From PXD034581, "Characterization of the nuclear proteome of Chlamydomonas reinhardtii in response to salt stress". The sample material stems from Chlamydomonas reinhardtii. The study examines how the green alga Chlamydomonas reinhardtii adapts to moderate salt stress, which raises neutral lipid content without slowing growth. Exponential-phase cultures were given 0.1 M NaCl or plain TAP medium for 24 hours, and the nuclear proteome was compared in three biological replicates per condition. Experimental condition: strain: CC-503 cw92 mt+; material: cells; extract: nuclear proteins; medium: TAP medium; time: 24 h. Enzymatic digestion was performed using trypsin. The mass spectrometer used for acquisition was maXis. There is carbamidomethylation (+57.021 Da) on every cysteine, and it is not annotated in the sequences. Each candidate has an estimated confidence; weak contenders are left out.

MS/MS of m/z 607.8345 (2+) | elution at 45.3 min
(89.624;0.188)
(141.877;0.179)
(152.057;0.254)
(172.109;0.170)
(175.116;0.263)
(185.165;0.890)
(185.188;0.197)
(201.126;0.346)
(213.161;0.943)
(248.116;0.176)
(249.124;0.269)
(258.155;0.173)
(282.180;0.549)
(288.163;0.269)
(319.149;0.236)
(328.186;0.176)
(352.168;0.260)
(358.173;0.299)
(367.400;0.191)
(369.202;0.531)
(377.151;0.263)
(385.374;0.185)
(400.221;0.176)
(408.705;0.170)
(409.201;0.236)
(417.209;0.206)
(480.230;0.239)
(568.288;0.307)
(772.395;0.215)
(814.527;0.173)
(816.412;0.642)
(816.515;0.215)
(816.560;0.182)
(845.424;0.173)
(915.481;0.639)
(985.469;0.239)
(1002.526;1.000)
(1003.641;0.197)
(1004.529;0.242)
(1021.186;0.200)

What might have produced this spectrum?
VISVTFAQHGR - 99%

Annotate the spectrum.
- y1 +R, 175.116
- y3 +HG, 369.202
- y5 +AQ, 568.288
- y7 +TF, 816.412
- y7++, 408.705
- y8 +V, 915.481
- y9 +S, 1002.526
- b2 +VI, 213.161
- y3-NH3, 352.168
- y4-NH3, 480.230
- y9-NH3, 985.469
- b3-H2O, 282.180
- a2, 185.165
- TF internal, 249.124

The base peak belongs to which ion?
The ion at m/z 1002.526 is y9, corresponding to the last 9 residues (SVTFAQHGR), charge 1+.

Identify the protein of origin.
RRM domain-containing protein (CHLRE_01g038650v5, A0A2K3E780), residues 100 to 110.